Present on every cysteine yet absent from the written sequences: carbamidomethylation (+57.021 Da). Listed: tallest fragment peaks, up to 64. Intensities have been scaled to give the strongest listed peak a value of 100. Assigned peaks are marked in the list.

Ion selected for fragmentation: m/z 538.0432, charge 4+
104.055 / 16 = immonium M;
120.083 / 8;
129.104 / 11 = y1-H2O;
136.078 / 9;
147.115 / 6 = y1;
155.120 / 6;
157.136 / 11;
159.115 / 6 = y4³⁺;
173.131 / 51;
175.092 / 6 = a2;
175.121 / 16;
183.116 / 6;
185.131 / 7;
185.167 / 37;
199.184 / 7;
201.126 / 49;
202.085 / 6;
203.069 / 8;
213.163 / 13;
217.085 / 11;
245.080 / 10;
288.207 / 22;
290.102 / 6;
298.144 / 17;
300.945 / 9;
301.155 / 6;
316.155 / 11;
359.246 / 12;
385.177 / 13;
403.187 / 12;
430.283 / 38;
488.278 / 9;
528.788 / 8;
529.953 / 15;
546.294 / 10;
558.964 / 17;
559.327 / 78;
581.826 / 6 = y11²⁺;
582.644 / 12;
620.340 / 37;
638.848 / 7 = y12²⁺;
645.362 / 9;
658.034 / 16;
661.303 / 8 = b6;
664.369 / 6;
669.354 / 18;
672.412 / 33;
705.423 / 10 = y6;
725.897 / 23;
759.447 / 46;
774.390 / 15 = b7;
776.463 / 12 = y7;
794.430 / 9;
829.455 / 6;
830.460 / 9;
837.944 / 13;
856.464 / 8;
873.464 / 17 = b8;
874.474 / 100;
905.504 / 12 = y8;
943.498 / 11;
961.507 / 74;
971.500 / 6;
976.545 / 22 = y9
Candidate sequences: {"MANKTDLVNSVAEATELSKK": "90%"}
Formula: C90H157N25O33S | Calculated monoisotopic mass: 2148.1096 Da | Explained intensity: 14% | Cleavages seen: 10 of 19 | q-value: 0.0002 | Protein match: HU family DNA-binding protein (hbs, A0A1D2JWY2) | Residues: 1-20 | Species: Brochothrix thermosphacta | Residues the ladder does not order: M1-D6, S10-V11, T15-E16, L17-K19
Probably mixed in: LSDSLEAALR, 2+, precursor 537.80. Ions: y1 175.121 | b2 201.126 | y2 288.207 | b3 316.155 | y3 359.246 | b4 403.187 | y4 430.283 | y5 559.327 | y6 672.412 | y7 759.447 | y8 874.474 | y9 961.507

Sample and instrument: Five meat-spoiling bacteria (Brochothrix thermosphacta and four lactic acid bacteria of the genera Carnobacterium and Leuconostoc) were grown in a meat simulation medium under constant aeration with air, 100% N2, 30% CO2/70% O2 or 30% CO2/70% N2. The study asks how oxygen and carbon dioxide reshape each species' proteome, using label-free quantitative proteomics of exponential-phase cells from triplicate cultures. Recorded for this sample: material: bacterial cells; medium: meat simulation medium; time: exponential growth phase. Peptides were generated by digestion with trypsin. Setup: Q Exactive HF-X, HCD.